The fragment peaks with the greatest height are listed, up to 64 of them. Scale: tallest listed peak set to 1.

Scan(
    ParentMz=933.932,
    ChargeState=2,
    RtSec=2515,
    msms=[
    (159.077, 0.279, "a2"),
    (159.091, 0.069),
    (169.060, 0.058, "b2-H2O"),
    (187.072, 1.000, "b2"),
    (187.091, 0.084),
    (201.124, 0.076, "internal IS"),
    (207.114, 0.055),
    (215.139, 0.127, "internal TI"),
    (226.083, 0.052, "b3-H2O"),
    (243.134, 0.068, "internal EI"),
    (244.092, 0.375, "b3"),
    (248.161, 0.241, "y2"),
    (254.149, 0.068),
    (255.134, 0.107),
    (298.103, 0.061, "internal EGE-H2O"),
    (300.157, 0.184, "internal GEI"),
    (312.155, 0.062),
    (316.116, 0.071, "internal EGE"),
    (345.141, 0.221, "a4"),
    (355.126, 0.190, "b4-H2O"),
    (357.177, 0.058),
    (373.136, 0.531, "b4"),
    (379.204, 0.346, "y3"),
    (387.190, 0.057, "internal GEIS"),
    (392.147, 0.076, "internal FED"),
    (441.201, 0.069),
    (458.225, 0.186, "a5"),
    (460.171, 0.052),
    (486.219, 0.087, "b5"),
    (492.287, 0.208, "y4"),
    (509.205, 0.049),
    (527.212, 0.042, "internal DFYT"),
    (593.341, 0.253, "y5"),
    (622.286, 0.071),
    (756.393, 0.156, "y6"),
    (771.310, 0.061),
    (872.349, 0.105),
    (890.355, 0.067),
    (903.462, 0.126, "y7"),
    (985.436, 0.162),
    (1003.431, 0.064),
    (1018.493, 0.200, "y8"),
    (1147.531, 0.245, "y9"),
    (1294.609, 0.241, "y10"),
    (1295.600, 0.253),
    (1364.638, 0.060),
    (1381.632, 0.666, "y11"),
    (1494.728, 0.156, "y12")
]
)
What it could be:
1) GEGEISFEDFYTIMTK, 99%
Modified residues: none
Cleavages seen: 13 of 15
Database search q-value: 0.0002
Observed mass: 1865.849 Da
Order taken from the database: G1-E2, T15-K16

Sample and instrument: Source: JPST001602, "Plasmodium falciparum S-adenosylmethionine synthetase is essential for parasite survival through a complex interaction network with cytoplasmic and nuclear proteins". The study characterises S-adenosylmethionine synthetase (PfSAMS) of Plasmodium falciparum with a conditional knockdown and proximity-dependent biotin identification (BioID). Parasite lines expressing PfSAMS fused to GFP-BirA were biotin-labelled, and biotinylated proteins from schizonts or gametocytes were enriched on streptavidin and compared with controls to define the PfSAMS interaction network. Conditions of this sample: organism: Plasmodium falciparum; strain: NF54; extract: streptavidin pull-down of biotinylated proteins; method: nanoLC-MS/MS Orbitrap Exploris 480 DDA positive mode. Proteins were proteolysed with trypsin. The experiment used HCD for fragmentation.